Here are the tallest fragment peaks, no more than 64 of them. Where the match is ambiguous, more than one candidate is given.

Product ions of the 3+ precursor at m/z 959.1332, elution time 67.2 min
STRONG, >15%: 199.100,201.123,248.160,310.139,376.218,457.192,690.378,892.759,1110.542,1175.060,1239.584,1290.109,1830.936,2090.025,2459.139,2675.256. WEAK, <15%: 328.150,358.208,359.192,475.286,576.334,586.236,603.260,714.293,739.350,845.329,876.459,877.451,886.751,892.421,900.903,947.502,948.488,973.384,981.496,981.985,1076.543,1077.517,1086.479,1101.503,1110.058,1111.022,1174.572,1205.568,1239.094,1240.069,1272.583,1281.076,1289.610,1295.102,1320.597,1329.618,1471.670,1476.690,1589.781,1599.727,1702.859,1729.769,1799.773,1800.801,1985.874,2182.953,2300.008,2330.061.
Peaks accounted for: {"201.12": "b2+", "248.16": "y2+", "310.14": "int(PTE-H2O)", "328.15": "int(PTE)", "358.21": "y3-H2O+", "359.19": "y3-NH3+", "376.22": "y3+", "457.19": "int(PTEE)", "475.29": "y4+", "576.33": "y5+", "586.24": "int(PTEEE)", "690.38": "y6+", "714.29": "int(PTEEEQ)", "876.46": "y7+", "892.42": "y22+++", "947.50": "y8+", "981.50": "y16++", "1076.54": "y9+", "1110.06": "y18++", "1174.57": "y19++", "1205.57": "y10+", "1239.09": "y20++", "1281.08": "y21-NH3++", "1289.61": "y21++", "1320.60": "y11+", "1329.62": "y22-NH3++", "1476.69": "y12+", "1589.78": "y13+", "1702.86": "y14+", "1830.94": "y15+", "2090.03": "y17+", "2300.01": "b19+", "2459.14": "y20-H2O+", "2675.26": "y22+"}
Shortlist:
  SLPTEEEQMQLLRDEEAWNTVQTK - very high, 99%
Mods: none | Calculated monoisotopic mass: 2874.3706 Da | Error: +2.5 ppm | Share of listed intensity explained: 63% | Cleavages seen: 21 of 23 | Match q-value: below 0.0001 | Source protein: Uncharacterized protein (SMACR_02812, A0A8S8ZVF3) | Residues: 368-391 | Neutral mass: 2874.378 Da | Cleavage: one end was not made by the enzyme | Order not fixed by the main ion series: S1-L2, T23-K24

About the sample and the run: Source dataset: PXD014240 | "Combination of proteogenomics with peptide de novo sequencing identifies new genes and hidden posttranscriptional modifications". Sample from Sordaria macrospora. Sample conditions: strain: R19027 (wild type); genotype: wild type; genome: PRJNA391581; material: mycelium; time: 7 days; medium: BMM liquid medium; method: trypsin digestion, pH 8. Cleavage enzyme: trypsin.